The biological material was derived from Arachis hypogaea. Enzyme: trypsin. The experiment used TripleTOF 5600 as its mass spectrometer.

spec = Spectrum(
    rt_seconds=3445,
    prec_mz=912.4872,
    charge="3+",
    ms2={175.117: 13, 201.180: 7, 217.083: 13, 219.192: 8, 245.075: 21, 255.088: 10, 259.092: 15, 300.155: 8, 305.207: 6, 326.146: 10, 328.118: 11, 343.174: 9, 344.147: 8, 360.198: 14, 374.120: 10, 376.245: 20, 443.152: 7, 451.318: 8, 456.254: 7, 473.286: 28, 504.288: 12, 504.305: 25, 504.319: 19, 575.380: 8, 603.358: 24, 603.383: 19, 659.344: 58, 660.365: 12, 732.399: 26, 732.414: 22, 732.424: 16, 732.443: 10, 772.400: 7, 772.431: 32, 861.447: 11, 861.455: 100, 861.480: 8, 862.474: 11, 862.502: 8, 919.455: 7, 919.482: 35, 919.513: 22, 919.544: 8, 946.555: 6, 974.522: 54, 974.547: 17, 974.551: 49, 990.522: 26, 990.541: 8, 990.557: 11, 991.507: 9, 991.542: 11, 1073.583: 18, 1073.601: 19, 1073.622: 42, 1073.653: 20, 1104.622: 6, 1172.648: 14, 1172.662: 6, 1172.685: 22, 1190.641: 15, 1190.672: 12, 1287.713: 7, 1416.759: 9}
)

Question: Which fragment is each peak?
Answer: 861.46 b5, 659.34 y6, 1073.62 b7, 772.43 y7, 473.29 y4, 504.31 b2, 1172.69 b8, 919.51 y8, 245.08 internal-DE, 376.25 b1, 603.38 b3, 974.55 b6, 732.42 b4, 259.09 internal-EE, 1190.64 y11, 1172.65 y11-H2O, 360.20 y3, 217.08 internal-ES, 175.12 y1, 374.12 internal-DEE, 343.17 y3-NH3, 1416.76 b10, 990.54 y9, 300.16 internal-LGE, 344.15 internal-VDE, 575.38 a3, 1287.71 b9, 456.25 y4-NH3, 946.56 a6

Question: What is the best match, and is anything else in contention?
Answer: [+304.2054]-AQVEELVVDEESLAFLGEIGQR
How sure: almost certain
Other possibilities: none close

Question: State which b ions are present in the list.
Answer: b1, b2, b3, b4, b5, b6, b7, b8, b9 and b10.

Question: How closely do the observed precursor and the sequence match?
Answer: By calculation the m/z is 912.4850, which means an error of +2.4 ppm.